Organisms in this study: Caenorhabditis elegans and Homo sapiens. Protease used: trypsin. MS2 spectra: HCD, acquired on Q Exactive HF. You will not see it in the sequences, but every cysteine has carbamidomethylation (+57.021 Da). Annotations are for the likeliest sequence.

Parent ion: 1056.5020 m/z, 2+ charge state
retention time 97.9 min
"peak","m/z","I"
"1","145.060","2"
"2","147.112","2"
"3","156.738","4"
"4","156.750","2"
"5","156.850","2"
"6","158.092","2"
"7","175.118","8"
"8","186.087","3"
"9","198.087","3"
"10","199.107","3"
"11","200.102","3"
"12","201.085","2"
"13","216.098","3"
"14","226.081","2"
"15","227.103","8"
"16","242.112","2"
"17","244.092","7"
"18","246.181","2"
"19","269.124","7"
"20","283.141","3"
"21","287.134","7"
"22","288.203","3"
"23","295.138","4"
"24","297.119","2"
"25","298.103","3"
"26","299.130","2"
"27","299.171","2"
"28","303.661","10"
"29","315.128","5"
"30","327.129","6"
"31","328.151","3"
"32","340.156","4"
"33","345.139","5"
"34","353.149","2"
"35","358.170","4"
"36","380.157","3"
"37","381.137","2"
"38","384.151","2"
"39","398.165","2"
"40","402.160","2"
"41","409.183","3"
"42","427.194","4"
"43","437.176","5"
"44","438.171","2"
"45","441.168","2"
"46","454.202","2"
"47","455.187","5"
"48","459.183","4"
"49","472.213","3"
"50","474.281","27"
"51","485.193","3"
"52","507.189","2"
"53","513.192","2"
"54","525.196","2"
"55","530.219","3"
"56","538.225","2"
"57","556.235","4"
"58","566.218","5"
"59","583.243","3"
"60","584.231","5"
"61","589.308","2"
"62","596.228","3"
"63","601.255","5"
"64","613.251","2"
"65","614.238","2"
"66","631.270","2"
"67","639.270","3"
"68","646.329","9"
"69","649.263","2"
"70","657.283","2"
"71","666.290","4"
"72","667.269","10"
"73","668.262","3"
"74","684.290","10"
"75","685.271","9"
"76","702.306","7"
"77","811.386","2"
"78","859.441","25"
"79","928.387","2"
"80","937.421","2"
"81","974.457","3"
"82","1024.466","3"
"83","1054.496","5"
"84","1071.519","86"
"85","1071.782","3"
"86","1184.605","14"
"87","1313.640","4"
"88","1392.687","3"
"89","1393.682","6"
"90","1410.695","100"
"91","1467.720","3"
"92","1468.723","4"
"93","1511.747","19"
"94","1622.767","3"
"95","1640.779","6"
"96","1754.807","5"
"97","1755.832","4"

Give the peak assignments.
y12 (1410.695), y9 (1071.519), y3 (474.281), y7 (859.441), y13 (1511.747), y10 (1184.605), b8-H2O (684.290), b8-NH3 (685.271), y5 (646.329), y1 (175.118), int(PE) (227.103), int(NE) (244.092), b8 (702.306), b4 (287.134), b4-H2O (269.124), y14 (1640.779), int(PDN) (327.129), y12-NH3 (1393.682), b7 (601.255), int(ANE) (315.128), b6-NH3 (455.187), y15 (1754.807), b7-NH3 (584.231), y9-NH3 (1054.496), int(NET) (345.139), b5 (358.170), b5-H2O (340.156), y11 (1313.640), b6 (472.213), int(AN) (186.087), int(TP) (199.107), y2 (288.203), b11-NH3 (1024.466), int(AGS-H2O) (198.087), b7-H2O (583.243), int(AGS) (216.098), y14-H2O (1622.767), y8 (974.457), y12-H2O (1392.687), int(ETP) (328.151), b3 (200.102), y4 (589.308), int(NE-H2O) (226.081), y1-NH3 (158.092), b10 (928.387), int(ANE-H2O) (297.119), int(GS) (145.060), int(SANE) (402.160), b6-H2O (454.202)

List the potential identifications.
AAGSANETPEIPDNVGDWLR
Estimated confidence: secure

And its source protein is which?
Mitochondrial import receptor subunit TOM6 homolog (TOMM6, Q96B49, Homo sapiens), residues 10 to 29.

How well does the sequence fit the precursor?
The calculated m/z equals 1056.5033; accordingly, the error equals -1.2 ppm.